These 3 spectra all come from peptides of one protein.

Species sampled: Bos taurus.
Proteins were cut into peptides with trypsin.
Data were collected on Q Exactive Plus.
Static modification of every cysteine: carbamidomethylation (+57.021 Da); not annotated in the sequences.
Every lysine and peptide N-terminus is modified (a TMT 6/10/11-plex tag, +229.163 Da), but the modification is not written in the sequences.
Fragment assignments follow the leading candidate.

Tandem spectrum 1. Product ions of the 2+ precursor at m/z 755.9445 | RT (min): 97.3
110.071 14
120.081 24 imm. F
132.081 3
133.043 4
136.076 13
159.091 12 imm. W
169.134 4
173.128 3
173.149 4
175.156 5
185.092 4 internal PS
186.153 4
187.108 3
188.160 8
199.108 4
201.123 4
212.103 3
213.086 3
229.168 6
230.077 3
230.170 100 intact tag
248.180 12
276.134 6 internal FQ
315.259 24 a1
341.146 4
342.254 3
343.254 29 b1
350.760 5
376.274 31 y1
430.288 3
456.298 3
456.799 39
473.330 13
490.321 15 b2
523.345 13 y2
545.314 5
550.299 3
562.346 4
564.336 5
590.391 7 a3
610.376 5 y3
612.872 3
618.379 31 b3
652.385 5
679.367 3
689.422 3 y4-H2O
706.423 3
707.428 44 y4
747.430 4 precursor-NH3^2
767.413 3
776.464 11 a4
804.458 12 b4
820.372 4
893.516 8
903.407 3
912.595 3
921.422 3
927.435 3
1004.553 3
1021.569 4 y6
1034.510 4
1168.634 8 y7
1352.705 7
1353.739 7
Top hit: IFQWPSFK
ID confidence: 99%

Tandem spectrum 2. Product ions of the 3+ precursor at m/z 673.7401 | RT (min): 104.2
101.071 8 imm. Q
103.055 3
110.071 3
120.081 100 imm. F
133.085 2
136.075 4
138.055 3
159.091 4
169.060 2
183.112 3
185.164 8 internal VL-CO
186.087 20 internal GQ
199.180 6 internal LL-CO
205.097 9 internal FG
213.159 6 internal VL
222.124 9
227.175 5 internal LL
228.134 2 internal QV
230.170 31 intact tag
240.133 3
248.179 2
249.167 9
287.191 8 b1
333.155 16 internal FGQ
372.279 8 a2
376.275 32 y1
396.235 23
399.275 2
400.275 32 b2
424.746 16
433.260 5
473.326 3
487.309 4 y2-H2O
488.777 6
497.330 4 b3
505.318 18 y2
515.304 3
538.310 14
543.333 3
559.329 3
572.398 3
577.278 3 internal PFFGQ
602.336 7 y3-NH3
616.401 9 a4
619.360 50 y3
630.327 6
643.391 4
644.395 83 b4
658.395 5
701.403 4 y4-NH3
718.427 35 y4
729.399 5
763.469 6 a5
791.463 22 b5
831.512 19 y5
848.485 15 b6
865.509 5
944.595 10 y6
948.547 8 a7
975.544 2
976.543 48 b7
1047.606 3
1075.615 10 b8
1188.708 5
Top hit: GLPFFGQVLLVNEK
ID confidence: 99%

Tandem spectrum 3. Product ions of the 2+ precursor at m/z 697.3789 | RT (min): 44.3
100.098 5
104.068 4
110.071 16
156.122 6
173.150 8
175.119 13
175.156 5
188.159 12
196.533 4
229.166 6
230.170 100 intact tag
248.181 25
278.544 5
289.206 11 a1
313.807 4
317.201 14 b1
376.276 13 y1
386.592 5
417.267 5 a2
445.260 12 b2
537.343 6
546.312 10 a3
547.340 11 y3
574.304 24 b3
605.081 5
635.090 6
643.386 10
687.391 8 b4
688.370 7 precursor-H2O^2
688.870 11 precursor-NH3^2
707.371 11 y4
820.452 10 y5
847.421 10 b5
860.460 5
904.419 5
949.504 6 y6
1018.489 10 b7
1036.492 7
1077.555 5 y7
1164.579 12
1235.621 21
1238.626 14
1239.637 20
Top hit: SQELCGNK
ID confidence: 99%

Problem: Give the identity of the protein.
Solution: Pregnancy zone protein (LOC506828, F1MJK3).

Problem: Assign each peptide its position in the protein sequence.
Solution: IFQWPSFK (170-177), GLPFFGQVLLVNEK (358-371), SQELCGNK (894-901).

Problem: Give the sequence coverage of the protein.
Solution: The sequence coverage is 30 of 1491 residues, equal to 2%.